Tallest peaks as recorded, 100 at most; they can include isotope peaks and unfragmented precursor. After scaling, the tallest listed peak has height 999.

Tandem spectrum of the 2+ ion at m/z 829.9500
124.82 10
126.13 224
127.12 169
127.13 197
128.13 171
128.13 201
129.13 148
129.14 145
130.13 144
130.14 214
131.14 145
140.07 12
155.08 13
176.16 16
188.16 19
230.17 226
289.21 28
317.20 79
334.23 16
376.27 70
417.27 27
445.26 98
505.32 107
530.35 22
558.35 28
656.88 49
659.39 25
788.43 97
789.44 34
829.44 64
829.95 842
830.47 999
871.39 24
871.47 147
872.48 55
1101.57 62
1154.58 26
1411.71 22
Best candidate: (+229.16)-SQITEPGPDEK(+229.16), 99%
Intensity explained: 75% | Bond coverage: 7 of 10 | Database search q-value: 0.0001 | From protein: Protein IMPACT (Impact, Q5GFD9) | Location: 117-127
Peaks accounted for: reporter ion at 126.13, reporter ion at 127.12, reporter ion at 127.13, reporter ion at 128.13, reporter ion at 128.13, reporter ion at 129.13, reporter ion at 129.14, reporter ion at 130.13, reporter ion at 130.14, reporter ion at 131.14, int. PG at 155.08, whole tag at 230.17, a1 at 289.21, b1 at 317.20, y1 at 376.27, a2 at 417.27, b2 at 445.26, y2 at 505.32, a3 at 530.35, b3 at 558.35, b4 at 659.39, b5 at 788.43, b5+i at 789.44, precursor(2+) at 829.95, y6 at 871.47, y6+i at 872.48, y8 at 1101.57, b9 at 1154.58

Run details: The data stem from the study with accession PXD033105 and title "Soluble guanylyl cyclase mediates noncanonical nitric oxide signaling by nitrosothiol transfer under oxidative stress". Species in the dataset: Mus musculus and Rattus norvegicus. Protease for the digest: trypsin. Acquisition was done on Q Exactive HF.